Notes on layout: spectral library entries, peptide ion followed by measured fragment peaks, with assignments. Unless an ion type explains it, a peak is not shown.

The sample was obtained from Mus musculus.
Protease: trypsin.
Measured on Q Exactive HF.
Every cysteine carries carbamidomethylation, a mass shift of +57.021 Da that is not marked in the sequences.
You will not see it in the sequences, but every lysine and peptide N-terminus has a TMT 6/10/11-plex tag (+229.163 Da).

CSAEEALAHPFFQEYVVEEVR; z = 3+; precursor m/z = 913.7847
picco 1541.77 int. 20 "y12",
picco 1444.71 int. 6 "y11",
picco 1297.64 int. 10 "y10",
picco 1150.58 int. 8 "y9",
picco 1061.51 int. 28 "b8",
picco 1033.52 int. 8 "a8",
picco 1022.52 int. 8 "y8",
picco 990.48 int. 37 "b7",
picco 962.48 int. 18 "a7",
picco 893.47 int. 10 "y7",
picco 877.39 int. 61 "b6",
picco 849.40 int. 6 "a6",
picco 806.36 int. 36 "b5",
picco 778.36 int. 6 "a5",
picco 730.41 int. 4 "y6",
picco 677.31 int. 19 "b4",
picco 631.34 int. 6 "y5",
picco 548.27 int. 11 "b3",
picco 477.23 int. 5 "b2",
picco 403.23 int. 6 "y3",
picco 390.20 int. 7 "b1",
picco 276.13 int. 5 "internal-FQ",
picco 274.19 int. 17 "y2",
picco 245.13 int. 16 "internal-PF",
picco 235.12 int. 6 "internal-HP",
picco 230.17 int. 60 "intact tag",
picco 217.13 int. 19 "internal-PF-CO",
picco 175.12 int. 23 "y1",
picco 158.09 int. 4 "y1-NH3",
picco 136.08 int. 18 "imm(Y)",
picco 120.08 int. 41 "imm(F)",
picco 110.07 int. 100 "imm(H)",
picco 102.06 int. 8 "imm(E)",
picco 101.07 int. 5 "imm(Q)"
Confidence: 99%

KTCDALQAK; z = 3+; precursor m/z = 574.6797
picco 1147.65 int. 3 "b6",
picco 1135.60 int. 3 "y8",
picco 1119.66 int. 2 "a6",
picco 1034.57 int. 9 "b5",
picco 1006.57 int. 2 "a5",
picco 963.54 int. 25 "b4",
picco 759.49 int. 17 "y5",
picco 688.46 int. 10 "y4",
picco 638.36 int. 9 "b7^2+",
picco 587.43 int. 5 "b1",
picco 558.35 int. 9 "y3-NH3",
picco 557.36 int. 2 "y3-H2O",
picco 517.79 int. 24 "b5^2+",
picco 482.27 int. 100 "b4^2+",
picco 447.31 int. 29 "y2",
picco 424.76 int. 2 "b3^2+",
picco 376.28 int. 50 "y1",
picco 230.17 int. 94 "intact tag",
picco 101.07 int. 3 "imm(Q)"
Confidence: 99%

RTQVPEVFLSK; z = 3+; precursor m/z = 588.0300
picco 1048.63 int. 6 "y7",
picco 1039.61 int. 7 "b7",
picco 1011.62 int. 8 "a7",
picco 940.54 int. 32 "b6",
picco 912.55 int. 20 "a6",
picco 822.53 int. 6 "y5",
picco 723.46 int. 27 "y4",
picco 714.45 int. 10 "b4",
picco 697.42 int. 21 "b4-NH3",
picco 686.45 int. 23 "a4",
picco 615.38 int. 12 "b3",
picco 598.35 int. 27 "b3-NH3",
picco 576.39 int. 42 "y3",
picco 520.31 int. 14 "b7^2+",
picco 470.78 int. 60 "b6^2+",
picco 470.29 int. 6 "b2-NH3",
picco 463.31 int. 100 "y2",
picco 406.25 int. 8 "b5^2+",
picco 376.28 int. 58 "y1",
picco 357.73 int. 7 "b4^2+",
picco 326.17 int. 10 "internal-VPE",
picco 308.19 int. 15 "b3^2+",
picco 230.17 int. 89 "intact tag",
picco 227.10 int. 22 "internal-PE",
picco 199.11 int. 10 "internal-PE-CO",
picco 120.08 int. 58 "imm(F)",
picco 102.06 int. 7 "imm(E)"
Confidence: 99%

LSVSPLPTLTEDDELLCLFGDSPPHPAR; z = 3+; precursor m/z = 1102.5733
picco 1466.72 int. 9 "y13",
picco 1353.64 int. 14 "y12",
picco 1193.61 int. 10 "y11",
picco 1137.72 int. 12 "b9",
picco 1080.52 int. 23 "y10",
picco 1024.62 int. 15 "b8",
picco 1006.61 int. 8 "b8-H2O",
picco 933.46 int. 18 "y9",
picco 826.53 int. 100 "b6",
picco 798.53 int. 22 "a6",
picco 761.41 int. 61 "y7",
picco 674.37 int. 30 "y6",
picco 616.39 int. 52 "b4",
picco 598.38 int. 17 "b4-H2O",
picco 577.32 int. 10 "y5",
picco 529.36 int. 19 "b3",
picco 501.36 int. 3 "a3",
picco 480.27 int. 6 "y4",
picco 461.15 int. 5 "internal-TEDD",
picco 430.29 int. 22 "b2",
picco 419.21 int. 4 "internal-SPPH",
picco 395.23 int. 11 "internal-SPLP",
picco 360.10 int. 7 "internal-EDD",
picco 343.25 int. 11 "b1",
picco 343.21 int. 26 "y3",
picco 315.26 int. 6 "a1",
picco 312.19 int. 3 "internal-LPT",
picco 294.18 int. 8 "internal-LPT-H2O",
picco 274.12 int. 8 "internal-LC",
picco 246.13 int. 8 "internal-LC-CO",
picco 245.08 int. 8 "internal-ED",
picco 235.12 int. 3 "internal-PH",
picco 231.10 int. 6 "internal-TE",
picco 230.17 int. 50 "intact tag",
picco 215.14 int. 5 "internal-TL",
picco 211.15 int. 6 "internal-PL",
picco 199.11 int. 10 "internal-PT",
picco 183.15 int. 9 "internal-PL-CO",
picco 181.10 int. 17 "internal-PT-H2O",
picco 175.12 int. 18 "y1",
picco 171.11 int. 4 "internal-PT-CO",
picco 133.04 int. 4 "imm(C(cam))",
picco 120.08 int. 17 "imm(F)",
picco 110.07 int. 16 "imm(H)",
picco 102.06 int. 3 "imm(E)"
Confidence: 99%

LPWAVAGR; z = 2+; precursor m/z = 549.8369
picco 796.49 int. 2 "b5",
picco 756.42 int. 30 "y7",
picco 739.39 int. 2 "y7-NH3",
picco 697.42 int. 13 "b4",
picco 669.43 int. 1 "a4",
picco 659.36 int. 4 "y6",
picco 626.39 int. 5 "b3",
picco 598.39 int. 2 "a3",
picco 525.28 int. 4 "internal-PWAVA",
picco 473.28 int. 8 "y5",
picco 454.25 int. 8 "internal-PWAV",
picco 440.31 int. 1 "b2",
picco 402.25 int. 3 "y4",
picco 355.18 int. 30 "internal-PWA",
picco 343.25 int. 24 "b1",
picco 315.26 int. 24 "a1",
picco 303.18 int. 5 "y3",
picco 286.15 int. 6 "y3-NH3",
picco 232.14 int. 2 "y2",
picco 230.17 int. 100 "intact tag",
picco 215.11 int. 4 "y2-NH3",
picco 175.12 int. 14 "y1",
picco 159.09 int. 4 "imm(W)",
picco 158.09 int. 10 "y1-NH3",
picco 112.09 int. 5 "imm(R-NH3)"
Confidence: 99%